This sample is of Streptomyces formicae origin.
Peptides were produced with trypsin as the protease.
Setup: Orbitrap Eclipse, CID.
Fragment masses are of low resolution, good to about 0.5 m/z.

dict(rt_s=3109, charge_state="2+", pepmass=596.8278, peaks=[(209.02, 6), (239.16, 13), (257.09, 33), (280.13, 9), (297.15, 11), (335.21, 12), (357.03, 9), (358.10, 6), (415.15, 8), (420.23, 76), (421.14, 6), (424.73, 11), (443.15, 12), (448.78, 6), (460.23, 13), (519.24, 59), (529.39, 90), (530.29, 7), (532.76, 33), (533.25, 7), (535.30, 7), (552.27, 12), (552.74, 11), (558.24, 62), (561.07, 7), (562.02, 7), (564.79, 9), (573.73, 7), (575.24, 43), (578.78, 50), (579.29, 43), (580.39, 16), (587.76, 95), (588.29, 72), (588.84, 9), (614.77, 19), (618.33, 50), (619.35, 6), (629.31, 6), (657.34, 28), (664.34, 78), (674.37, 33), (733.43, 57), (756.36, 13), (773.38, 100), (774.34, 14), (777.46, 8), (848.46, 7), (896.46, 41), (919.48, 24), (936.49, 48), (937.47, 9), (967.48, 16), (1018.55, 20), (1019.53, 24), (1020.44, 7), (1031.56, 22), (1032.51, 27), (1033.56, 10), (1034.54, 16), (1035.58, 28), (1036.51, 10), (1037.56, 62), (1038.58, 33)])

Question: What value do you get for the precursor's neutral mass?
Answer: (m/z − 1.00728) × 2 = 1191.641 Da.

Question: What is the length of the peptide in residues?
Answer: 8 amino acid residues.

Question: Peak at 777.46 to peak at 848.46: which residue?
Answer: The gap amounts to 71.00; the matching residue is alanine (A) at residue mass 71.04.

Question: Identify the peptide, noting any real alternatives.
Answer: [TMTpro]-DEDLAAVR - 99%

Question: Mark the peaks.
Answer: b1 = 420.23; b1 13C = 421.14; y5 = 529.39; y5 13C = 530.29; p-H2O²⁺ = 587.76; b3 = 664.34; y7-NH3 = 756.36; y7 = 773.38; y7 13C = 774.34; b4 = 777.46; b5 = 848.46; b6 = 919.48; b7 = 1018.55

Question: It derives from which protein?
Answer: Cytidine deaminase (KY5_2649c, A0A291Q856), residues 85 to 92.

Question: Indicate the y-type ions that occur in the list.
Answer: y5 and y7.

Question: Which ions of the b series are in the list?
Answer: b1, b3, b4, b5, b6 and b7.